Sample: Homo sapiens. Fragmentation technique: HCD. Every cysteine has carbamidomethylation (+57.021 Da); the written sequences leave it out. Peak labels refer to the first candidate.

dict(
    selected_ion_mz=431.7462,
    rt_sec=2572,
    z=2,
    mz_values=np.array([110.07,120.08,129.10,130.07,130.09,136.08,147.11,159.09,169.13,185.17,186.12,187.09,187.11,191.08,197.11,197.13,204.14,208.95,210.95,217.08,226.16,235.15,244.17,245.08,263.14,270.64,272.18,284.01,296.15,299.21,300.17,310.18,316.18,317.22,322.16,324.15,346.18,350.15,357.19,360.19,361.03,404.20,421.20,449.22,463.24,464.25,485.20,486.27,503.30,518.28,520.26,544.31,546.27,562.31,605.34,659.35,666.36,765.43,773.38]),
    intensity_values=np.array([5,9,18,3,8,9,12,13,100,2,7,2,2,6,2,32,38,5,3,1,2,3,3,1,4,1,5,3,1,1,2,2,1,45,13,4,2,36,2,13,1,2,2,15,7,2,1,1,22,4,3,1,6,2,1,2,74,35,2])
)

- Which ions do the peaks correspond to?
  147.11 -> y1; 204.14 -> y2; 317.22 -> y3; 503.30 -> y4; 666.36 -> y5; 765.43 -> y6; 197.13 -> b2; 360.19 -> b3; 546.27 -> b4; 129.10 -> y1-H2O; 130.09 -> y1-NH3; 186.12 -> y2-H2O; 187.11 -> y2-NH3; 299.21 -> y3-H2O; 486.27 -> y4-NH3; 169.13 -> a2; 518.28 -> a4; 235.15 -> internal VY-CO; 263.14 -> internal VY; 272.18 -> internal WL-CO; 300.17 -> internal WL; 322.16 -> internal YW-CO; 350.15 -> internal YW; 357.19 -> internal WLG; 449.22 -> internal VYW; 463.24 -> internal YWL; 520.26 -> internal YWLG; 562.31 -> internal VYWL; 136.08 -> imm Y; 159.09 -> imm W

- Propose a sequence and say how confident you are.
  PVYWLGK
Match confidence: confident
Other candidates: n/a

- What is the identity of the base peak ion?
  That's a2 at m/z 169.13, in other words the first 2 residues (PV), charge 1+, minus CO.